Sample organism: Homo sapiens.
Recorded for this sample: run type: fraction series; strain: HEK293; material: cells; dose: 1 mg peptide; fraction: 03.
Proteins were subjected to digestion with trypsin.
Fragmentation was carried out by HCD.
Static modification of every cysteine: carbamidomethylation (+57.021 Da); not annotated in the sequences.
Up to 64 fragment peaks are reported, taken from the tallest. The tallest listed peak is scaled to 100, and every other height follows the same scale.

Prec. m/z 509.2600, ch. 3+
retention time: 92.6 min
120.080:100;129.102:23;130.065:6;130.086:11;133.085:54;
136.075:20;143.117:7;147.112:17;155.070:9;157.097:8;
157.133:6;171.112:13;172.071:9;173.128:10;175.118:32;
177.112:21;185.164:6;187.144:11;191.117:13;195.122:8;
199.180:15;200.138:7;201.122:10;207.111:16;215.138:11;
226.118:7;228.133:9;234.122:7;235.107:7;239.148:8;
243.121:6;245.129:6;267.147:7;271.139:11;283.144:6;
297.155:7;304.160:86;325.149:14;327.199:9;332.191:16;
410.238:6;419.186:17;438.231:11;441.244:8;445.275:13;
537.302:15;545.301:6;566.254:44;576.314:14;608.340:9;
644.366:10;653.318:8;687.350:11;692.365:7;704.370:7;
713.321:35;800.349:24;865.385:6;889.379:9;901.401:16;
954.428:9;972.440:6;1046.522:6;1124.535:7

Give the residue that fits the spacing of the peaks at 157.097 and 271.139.
The residue mass of asparagine (N) is 114.043, which matches the gap of 114.042.

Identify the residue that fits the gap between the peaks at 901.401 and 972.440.
The match is alanine (A): gap 71.039, residue mass 71.037.

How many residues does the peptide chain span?
14 residues long.

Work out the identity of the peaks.
175.118 -> y1 | 304.160 -> y2 | 419.186 -> y3 | 566.254 -> y4 | 713.321 -> y5 | 800.349 -> y6 | 901.401 -> y7 | 972.440 -> y8 | 157.097 -> b2 | 271.139 -> b3 | 441.244 -> b5 | 954.428 -> y8-H2O | 1124.535 -> y10-H2O | 537.302 -> b6-NH3 | 608.340 -> b7-NH3 | 129.102 -> a2 | 143.117 -> internal LG-CO | 171.112 -> internal LG | 172.071 -> internal GN | 200.138 -> internal NL-CO | 207.111 -> internal SF-CO | 228.133 -> internal NL | 235.107 -> internal SF | 120.080 -> imm F

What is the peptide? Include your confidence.
VGNLGLATSFFN(deam)ER (90%)

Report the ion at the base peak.
m/z 120.080 represents imm F, namely the immonium ion of phenylalanine.

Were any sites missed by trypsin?
Missed cleavages: none.

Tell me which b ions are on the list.
b2, b3 and b5.